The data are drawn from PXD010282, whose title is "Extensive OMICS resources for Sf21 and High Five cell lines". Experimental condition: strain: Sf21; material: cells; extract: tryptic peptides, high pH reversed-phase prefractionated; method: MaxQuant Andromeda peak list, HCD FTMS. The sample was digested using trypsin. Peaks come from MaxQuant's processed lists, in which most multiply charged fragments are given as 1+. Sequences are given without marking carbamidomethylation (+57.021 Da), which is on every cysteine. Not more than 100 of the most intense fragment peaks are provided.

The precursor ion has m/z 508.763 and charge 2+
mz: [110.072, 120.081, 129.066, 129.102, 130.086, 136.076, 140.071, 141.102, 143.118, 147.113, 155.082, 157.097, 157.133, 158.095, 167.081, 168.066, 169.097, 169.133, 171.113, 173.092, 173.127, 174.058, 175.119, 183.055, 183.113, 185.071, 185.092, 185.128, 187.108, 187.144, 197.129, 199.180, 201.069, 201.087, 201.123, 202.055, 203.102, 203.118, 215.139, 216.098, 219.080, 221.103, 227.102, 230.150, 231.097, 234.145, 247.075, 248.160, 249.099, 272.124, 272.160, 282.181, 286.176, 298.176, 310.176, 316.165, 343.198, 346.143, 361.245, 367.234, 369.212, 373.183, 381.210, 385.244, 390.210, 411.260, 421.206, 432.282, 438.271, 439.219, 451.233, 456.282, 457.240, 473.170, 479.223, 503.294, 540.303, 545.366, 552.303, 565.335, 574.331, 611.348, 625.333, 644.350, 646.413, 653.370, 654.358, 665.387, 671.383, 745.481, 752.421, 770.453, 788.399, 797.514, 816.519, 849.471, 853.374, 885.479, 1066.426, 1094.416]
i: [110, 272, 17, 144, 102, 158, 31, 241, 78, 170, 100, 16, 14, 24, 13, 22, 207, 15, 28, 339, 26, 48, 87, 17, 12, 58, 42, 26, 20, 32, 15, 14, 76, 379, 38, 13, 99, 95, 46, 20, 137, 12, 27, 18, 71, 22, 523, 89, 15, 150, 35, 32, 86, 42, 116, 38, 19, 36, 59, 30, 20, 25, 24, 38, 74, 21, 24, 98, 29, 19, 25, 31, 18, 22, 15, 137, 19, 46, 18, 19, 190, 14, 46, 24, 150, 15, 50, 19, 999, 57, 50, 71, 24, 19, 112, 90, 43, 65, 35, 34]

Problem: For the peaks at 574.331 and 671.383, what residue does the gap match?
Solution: The difference is 97.052, which corresponds to proline (P), residue mass 97.053.

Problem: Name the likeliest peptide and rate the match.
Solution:
- MDVPALSQR, very strong

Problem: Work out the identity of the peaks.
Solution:
mz,ion
158.095,y1-NH3
175.119,y1
219.080,a2
247.075,b2
272.160,internal ALS
282.181,internal PAL
346.143,b3
369.212,internal PALS
373.183,y3-NH3
390.210,y3
503.294,y4
574.331,y5
653.370,y6-H2O
654.358,y6-NH3
671.383,y6
770.453,y7
885.479,y8

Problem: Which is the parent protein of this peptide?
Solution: Cell division cycle and apoptosis regulator protein 1 (LOC118268117, A0A9R0D306, Spodoptera frugiperda), residues 273 to 281; the same sequence is also encoded elsewhere (other genes: 1).